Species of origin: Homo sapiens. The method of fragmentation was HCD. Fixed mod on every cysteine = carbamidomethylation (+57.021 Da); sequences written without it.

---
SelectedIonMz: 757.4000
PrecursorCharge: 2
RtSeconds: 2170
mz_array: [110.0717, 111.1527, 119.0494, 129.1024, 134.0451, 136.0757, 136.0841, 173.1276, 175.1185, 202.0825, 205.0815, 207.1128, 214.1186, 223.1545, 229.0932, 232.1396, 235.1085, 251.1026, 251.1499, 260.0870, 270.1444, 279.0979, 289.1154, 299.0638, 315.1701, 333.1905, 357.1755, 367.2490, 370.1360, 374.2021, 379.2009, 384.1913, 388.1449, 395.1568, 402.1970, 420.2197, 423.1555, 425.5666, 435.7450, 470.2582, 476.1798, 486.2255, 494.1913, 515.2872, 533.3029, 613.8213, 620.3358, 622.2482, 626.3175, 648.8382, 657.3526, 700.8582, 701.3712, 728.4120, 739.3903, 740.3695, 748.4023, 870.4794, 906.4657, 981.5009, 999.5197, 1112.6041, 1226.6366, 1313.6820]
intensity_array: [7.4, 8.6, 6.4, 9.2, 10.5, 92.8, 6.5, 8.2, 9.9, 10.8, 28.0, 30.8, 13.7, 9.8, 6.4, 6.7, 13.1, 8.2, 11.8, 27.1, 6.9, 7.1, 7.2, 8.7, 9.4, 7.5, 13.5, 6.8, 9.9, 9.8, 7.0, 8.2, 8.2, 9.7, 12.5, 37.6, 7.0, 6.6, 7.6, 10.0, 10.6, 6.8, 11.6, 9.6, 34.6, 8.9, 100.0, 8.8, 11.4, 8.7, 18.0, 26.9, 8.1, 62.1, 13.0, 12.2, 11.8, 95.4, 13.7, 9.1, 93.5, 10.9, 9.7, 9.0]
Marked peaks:
- imm(H), 110.0717
- a2, 173.1276
- y1, 175.1185
- internal SN, 202.0825
- internal LH-28, 223.1545
- y2, 232.1396
- internal LH, 251.1499
- b3-18, 270.1444
- internal SSN, 289.1154
- y3, 333.1905
- internal NLE, 357.1755
- a4, 374.2021
- y7^2, 379.2009
- b4-18, 384.1913
- b4, 402.1970
- y4, 420.2197
- y8^2, 435.7450
- internal NLEL, 470.2582
- b5, 515.2872
- y5, 533.3029
- y11^2, 613.8213
- y6, 620.3358
- b6-18, 626.3175
- y12-17^2, 648.8382
- y13^2, 700.8582
- b7-18, 739.3903
- prec-18^2, 748.4023
- y8, 870.4794
- b9, 981.5009
- y9, 999.5197
- y10, 1112.6041
- y11, 1226.6366
- y12, 1313.6820
Possible sequences:
#1 ISSNLELHSLSTGR (99%)
Modifications: none
Mass error: -2.8 ppm
Explained intensity: 57%
From protein: Proteasome subunit beta type-7 (PSMB7, Q99436)
Protein positions: 102-115
Order not fixed by the main ion series: none